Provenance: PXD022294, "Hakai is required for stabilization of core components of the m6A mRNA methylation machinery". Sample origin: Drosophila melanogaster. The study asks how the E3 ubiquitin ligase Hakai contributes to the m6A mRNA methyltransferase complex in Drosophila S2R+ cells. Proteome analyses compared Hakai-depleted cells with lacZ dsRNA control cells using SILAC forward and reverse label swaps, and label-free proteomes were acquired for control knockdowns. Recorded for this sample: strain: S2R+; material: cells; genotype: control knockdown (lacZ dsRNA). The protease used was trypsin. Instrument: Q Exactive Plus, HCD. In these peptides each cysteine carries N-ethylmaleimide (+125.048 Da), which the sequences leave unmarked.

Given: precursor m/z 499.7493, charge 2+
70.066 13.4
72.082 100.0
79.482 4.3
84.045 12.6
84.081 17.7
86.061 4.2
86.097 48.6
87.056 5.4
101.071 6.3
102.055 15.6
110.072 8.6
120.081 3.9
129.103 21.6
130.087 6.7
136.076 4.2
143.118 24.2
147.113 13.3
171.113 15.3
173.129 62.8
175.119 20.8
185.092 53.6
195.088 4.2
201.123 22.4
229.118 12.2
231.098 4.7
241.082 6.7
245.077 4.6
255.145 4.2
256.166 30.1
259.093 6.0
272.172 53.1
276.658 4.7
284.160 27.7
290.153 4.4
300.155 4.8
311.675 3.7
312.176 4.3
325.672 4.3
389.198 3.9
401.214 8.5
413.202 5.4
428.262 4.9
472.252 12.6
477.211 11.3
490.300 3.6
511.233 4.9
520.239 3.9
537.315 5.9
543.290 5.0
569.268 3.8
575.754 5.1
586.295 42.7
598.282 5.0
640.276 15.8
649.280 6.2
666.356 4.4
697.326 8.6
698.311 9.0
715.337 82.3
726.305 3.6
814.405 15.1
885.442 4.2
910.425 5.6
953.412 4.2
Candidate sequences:
1. [Acetyl]-AAVENAEPR (99%)
Mods: acetylation on the N-terminus
Molecular formula: C41H67N13O16
Calculated monoisotopic mass: 997.4829 Da
Bonds covered: 8 of 8
From protein: Synaptosomal-associated protein (Snap24, Q9VH76)
Residues: 2-10
Stretches of unproven order: none
Assigned peaks: 70.066 [imm(P)]; 72.082 [imm(V)]; 84.045 [imm(E-H2O)]; 86.061 [a1]; 87.056 [imm(N)]; 102.055 [imm(E)]; 143.118 [AV-CO internal]; 171.113 [AV internal]; 175.119 [y1]; 185.092 [b2]; 201.123 [VE-CO internal]; 229.118 [VE internal]; 255.145 [y2-NH3]; 256.166 [a3]; 272.172 [y2]; 284.160 [b3]; 300.155 [AVE internal]; 401.214 [y3]; 413.202 [b4]; 472.252 [y4]; 569.268 [y5-NH3]; 586.295 [y5]; 598.282 [b6]; 697.326 [y6-H2O]; 698.311 [y6-NH3]; 715.337 [y6]; 814.405 [y7]; 885.442 [y8]